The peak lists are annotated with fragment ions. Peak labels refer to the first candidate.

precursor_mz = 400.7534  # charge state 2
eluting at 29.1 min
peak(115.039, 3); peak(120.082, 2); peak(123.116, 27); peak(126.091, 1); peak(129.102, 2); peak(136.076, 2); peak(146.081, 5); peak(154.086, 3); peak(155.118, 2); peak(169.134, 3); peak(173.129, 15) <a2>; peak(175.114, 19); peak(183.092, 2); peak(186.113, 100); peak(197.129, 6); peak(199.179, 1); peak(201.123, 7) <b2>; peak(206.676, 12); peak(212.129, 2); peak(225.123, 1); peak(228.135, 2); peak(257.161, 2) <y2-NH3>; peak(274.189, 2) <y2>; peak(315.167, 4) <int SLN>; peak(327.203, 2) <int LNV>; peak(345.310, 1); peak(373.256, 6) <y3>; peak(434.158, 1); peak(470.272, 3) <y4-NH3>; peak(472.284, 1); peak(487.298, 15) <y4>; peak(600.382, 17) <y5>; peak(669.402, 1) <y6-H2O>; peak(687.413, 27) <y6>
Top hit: LSLNVVR (99%)
PTMs: none | Elemental formula: C35H65N11O10 | Calculated monoisotopic mass: 799.4916 Da | Intensity explained: 33% | Cleavages seen: 5 of 6 | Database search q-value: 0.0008 | Measured neutral mass: 799.492 Da | Residues whose order the peaks leave open: V6-R7

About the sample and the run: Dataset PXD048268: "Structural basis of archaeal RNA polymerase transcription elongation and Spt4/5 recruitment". This one is from Pyrococcus furiosus. His-tag pulldown on MagneHis beads from lysed cells, acetone precipitation, SDS-PAGE with 23 gel slices, in-gel trypsin digestion, C18 nanoLC, Q Exactive HF DDA Top30; Mascot-merged results per lane. Sample conditions: material: His-tag affinity eluate from cell lysate; genotype: His-tagged rpoD (RNA polymerase subunit D); treatment: pulldown bait: His-tagged RNA polymerase; time: 12 hours growth; medium: half-strength SME with yeast extract, peptone, pyruvate; setting: 95 °C, anaerobic. Cleaved with trypsin. The measurements were made on Q Exactive HF.